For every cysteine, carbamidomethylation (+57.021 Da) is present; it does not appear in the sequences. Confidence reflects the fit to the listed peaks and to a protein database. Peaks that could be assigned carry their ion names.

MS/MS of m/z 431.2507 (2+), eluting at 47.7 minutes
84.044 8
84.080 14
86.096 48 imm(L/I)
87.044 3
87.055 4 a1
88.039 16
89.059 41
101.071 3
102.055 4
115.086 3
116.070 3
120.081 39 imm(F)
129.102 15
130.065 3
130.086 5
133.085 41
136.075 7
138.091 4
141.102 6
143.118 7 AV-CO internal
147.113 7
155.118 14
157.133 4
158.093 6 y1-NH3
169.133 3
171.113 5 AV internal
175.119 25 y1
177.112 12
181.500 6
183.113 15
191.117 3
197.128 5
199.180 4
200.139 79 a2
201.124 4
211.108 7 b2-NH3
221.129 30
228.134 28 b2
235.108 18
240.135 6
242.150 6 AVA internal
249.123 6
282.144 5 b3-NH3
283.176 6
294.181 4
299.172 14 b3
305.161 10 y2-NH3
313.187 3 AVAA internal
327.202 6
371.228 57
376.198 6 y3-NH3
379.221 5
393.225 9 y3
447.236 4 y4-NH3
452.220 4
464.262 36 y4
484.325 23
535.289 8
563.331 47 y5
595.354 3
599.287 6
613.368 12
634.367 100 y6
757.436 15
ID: NLAVAAFR
Confidence in the match: 0.99
Mods: none | Molecular formula: C39H64N12O10 | Share of listed intensity explained: 51% | Bonds covered: 5 of 7 | Protein: Serine aminopeptidase S33 domain-containing protein (KIW84_036228, A0A9D4Y3S7) | Taxon: Pisum sativum | Neutral mass: 860.487 Da

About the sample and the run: Sample: Lathyrus oleraceus. The enzyme used for digestion was trypsin. Source instrument: Orbitrap Eclipse.